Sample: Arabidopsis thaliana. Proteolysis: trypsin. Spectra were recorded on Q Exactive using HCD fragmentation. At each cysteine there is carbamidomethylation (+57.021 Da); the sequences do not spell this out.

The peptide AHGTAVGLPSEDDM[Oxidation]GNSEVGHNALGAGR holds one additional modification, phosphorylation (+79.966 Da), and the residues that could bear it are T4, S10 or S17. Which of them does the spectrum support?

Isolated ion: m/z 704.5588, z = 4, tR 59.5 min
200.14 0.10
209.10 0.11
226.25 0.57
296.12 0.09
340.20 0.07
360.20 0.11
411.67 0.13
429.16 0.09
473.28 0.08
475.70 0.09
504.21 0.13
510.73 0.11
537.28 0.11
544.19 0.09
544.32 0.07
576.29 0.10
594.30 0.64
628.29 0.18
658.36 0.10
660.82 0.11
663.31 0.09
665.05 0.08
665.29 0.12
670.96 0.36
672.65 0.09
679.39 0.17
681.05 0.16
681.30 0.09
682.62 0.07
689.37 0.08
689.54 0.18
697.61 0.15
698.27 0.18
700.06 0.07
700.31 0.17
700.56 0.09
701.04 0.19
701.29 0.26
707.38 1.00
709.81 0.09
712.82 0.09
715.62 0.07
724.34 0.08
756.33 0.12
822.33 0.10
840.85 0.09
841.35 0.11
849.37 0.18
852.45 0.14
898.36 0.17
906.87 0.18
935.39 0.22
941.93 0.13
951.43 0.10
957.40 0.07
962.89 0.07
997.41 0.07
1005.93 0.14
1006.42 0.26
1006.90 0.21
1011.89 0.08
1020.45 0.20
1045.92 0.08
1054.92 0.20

site: S17 | peptide: AHGTAVGLPSEDDM[Oxidation]GNS[Phospho]EVGHNALGAGR. Modification at S17 explains y13(2+) at 681.30, y14(2+) at 709.81 and y17(2+) at 898.36; modification at S10 does not. A fit to b7 at 594.30, b8 at 707.38 and y20(2+) at 1054.92 is obtained with S17 and not with T4.

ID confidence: near certain, 99%
Annotation: 209.10 is b2; 360.20 is y4; 429.16 is internal PSED; 473.28 is y5; 537.28 is b6; 544.19 is internal PSEDD; 544.32 is y6; 576.29 is b7-H2O; 594.30 is b7; 658.36 is y7; 660.82 is y14-H3PO4(2+); 679.39 is a8; 681.30 is y13(2+); 689.37 is b8-H2O; 700.06 is parent-H2O(4+); 700.31 is parent-NH3(4+); 700.56 is parent-NH3(4+) isotope; 707.38 is b8; 709.81 is y14(2+); 840.85 is y16(2+); 841.35 is y16(2+) isotope; 849.37 is y17-H3PO4(2+); 852.45 is y9; 898.36 is y17(2+); 957.40 is y19-H3PO4(2+); 1005.93 is y20-H3PO4(2+); 1045.92 is y20-H2O(2+); 1054.92 is y20(2+)